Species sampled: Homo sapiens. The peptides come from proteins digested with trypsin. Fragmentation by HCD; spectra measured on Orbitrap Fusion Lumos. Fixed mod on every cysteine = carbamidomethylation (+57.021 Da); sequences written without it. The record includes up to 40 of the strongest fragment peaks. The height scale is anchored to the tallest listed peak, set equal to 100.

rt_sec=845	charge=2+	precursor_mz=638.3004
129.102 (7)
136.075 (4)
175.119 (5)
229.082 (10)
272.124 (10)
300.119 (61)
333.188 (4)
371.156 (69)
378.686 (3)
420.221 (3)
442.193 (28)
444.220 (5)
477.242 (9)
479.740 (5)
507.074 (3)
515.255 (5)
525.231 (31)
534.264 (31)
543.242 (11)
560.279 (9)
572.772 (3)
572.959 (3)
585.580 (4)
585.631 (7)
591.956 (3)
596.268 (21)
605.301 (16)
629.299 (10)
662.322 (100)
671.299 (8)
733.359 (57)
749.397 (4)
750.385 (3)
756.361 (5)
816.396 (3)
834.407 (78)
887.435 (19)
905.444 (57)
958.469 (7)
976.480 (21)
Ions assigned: y8 662.322 | y10 834.407 | b4 371.156 | b3 300.119 | y9 733.359 | y11 905.444 | y6 534.264 | b6-H2O 525.231 | b5 442.193 | b7-H2O 596.268 | y12 976.480 | y11-H2O 887.435 | y7 605.301 | b6 543.242 | b2 229.082 | a3 272.124 | p-H2O²⁺ 629.299 | y5 477.242 | b8 671.299 | y12-H2O 958.469 | y13-H2O²⁺ 515.255 | y11-H2O²⁺ 444.220 | y12-H2O²⁺ 479.740 | y1 175.119 | y3 333.188 | y10-H2O 816.396 | y4 420.221 | y14-H2O²⁺ 572.772
ID: [+42.0106]-ADAAATAGAGGSGTR
Probability correct: 99%
Not ruled out: none in contention
Modified residues: acetylation on the N-terminus; Elemental formula: C49H82N18O22; Precursor error: +0.9 ppm; Bonds covered: 12 of 14; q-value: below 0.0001; Protein: Transcription initiation factor TFIID subunit 8 (TAF8, Q7Z7C8); Residues: 2-16; Protein's organism: Homo sapiens; Order not shown by the fragments: A1-D2, G13-T14